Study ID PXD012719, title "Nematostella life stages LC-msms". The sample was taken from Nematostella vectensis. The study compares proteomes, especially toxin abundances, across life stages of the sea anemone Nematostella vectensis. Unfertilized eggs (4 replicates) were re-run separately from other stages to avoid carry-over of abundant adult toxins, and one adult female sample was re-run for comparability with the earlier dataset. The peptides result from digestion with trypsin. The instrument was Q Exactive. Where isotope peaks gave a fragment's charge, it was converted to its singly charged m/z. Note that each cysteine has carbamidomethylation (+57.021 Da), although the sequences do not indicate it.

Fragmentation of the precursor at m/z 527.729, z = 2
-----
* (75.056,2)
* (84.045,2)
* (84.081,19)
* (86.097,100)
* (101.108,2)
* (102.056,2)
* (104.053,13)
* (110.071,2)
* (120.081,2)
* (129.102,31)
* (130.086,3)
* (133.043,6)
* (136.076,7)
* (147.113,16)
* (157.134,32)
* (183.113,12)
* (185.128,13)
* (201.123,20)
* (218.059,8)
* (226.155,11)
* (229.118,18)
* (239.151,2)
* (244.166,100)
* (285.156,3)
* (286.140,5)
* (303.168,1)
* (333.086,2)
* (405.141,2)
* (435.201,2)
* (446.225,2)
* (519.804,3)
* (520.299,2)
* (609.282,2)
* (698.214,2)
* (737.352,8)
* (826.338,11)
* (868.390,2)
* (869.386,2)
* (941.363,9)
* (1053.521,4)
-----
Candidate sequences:
* LDGCYSDPK: near certain
Chemical formula: C44H67N11O17S | Calculated monoisotopic mass: 1053.4437 Da | Explained intensity: 77% | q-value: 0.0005 | Precursor neutral mass: 1053.443 Da | Residues the ladder does not order: S6-D7
Explained peaks:
y1 147.113
y2 244.166
y4 446.225
y5 609.282
y7 826.338
y8 941.363
b2 229.118
b3 286.140
y1-H2O 129.102
y1-NH3 130.086
y2-H2O 226.155
a2 201.123
GC internal 218.059
DGC internal 333.086
imm K-NH3 84.081
imm L/I 86.097
imm K 101.108
imm C(cam) 133.043
imm Y 136.076